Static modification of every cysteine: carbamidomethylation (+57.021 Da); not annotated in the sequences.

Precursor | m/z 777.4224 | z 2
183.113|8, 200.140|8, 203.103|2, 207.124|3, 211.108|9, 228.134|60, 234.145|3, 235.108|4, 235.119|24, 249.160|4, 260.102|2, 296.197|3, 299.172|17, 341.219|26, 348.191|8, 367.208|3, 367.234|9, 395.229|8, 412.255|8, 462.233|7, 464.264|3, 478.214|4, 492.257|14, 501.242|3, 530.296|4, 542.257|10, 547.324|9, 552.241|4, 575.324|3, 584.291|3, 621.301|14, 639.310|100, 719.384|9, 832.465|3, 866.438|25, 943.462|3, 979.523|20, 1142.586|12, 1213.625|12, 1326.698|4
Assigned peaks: y6 at 639.310 | b2 at 228.134 | b3 at 341.219 | y9 at 866.438 | PH internal at 235.119 | y10 at 979.523 | NLA internal at 299.172 | y6-18 at 621.301 | PHSGI internal at 492.257 | y12 at 1213.625 | y11 at 1142.586 | y5 at 542.257 | b2-17 at 211.108 | a5 at 547.324 | a2 at 200.140 | LAY internal at 348.191 | b4-17 at 395.229 | b4 at 412.255 | NLAY internal at 462.233 | y13 at 1326.698 | AY internal at 235.108 | PH-28 internal at 207.124 | b5 at 575.324
Proposed sequence: LNLAYIGAVPHSGIE
P(correct): 99%
Mods: none; Explained intensity: 85%; Bonds covered: 7 of 14; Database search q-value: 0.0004; Species: Mus musculus; Order taken from the database: L1-N2, G7-V9, H11-E15

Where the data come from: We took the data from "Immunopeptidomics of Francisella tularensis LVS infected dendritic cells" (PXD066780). Prep note: protease digestion skipped. The instrument was Q Exactive.